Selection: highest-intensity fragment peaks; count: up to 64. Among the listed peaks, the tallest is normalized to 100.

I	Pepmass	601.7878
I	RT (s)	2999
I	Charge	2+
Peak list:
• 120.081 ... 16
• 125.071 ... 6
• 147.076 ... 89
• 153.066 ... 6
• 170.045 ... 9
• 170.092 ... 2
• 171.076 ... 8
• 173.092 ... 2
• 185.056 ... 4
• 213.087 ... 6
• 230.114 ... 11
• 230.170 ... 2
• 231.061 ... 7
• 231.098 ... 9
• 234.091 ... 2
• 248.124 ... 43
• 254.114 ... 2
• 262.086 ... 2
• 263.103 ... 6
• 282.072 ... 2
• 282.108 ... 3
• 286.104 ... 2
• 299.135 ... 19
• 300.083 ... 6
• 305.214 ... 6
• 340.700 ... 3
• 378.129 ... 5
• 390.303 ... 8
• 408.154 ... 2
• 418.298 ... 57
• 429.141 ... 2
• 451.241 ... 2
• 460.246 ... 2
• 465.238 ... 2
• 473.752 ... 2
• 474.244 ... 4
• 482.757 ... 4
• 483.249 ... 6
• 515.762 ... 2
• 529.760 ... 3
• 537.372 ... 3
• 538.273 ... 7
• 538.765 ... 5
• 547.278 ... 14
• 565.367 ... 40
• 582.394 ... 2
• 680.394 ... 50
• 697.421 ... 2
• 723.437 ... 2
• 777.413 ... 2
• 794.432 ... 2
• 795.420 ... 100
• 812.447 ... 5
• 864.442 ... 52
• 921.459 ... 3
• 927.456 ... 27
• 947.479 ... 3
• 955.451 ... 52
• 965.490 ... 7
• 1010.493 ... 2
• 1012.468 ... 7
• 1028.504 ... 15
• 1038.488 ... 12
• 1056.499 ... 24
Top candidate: (tmtpro)-LFDDC(cam)TQ
Confidence: firm
PTMs: a TMTpro tag on the N-terminus and carbamidomethylation on C5
Precursor mass error: +0.1 ppm
Explained intensity: 73%
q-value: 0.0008
Precursor neutral mass: 1201.561 Da
Peak annotations:
- 120.08: F immonium
- 147.08: y1
- 230.11: y2-H2O
- 231.06: int(DD)
- 231.10: y2-NH3
- 234.09: int(C(cam)T-CO)
- 248.12: y2
- 262.09: int(C(cam)T)
- 263.10: int(FD)
- 305.21: whole tag
- 378.13: int(FDD)
- 390.30: a1
- 408.15: y3
- 418.30: b1
- 537.37: a2
- 565.37: b2
- 680.39: b3
- 777.41: b4-H2O
- 795.42: b4
- 927.46: a5
- 955.45: b5
- 1028.50: a6
- 1038.49: b6-H2O
- 1056.50: b6

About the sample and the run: The specimen is from Mus musculus. Conditions of this sample: extract: streptavidin-enriched biotinylated proteins; fraction: fraction 3. The proteins were cleaved with trypsin. The peptide ions were fragmented by HCD.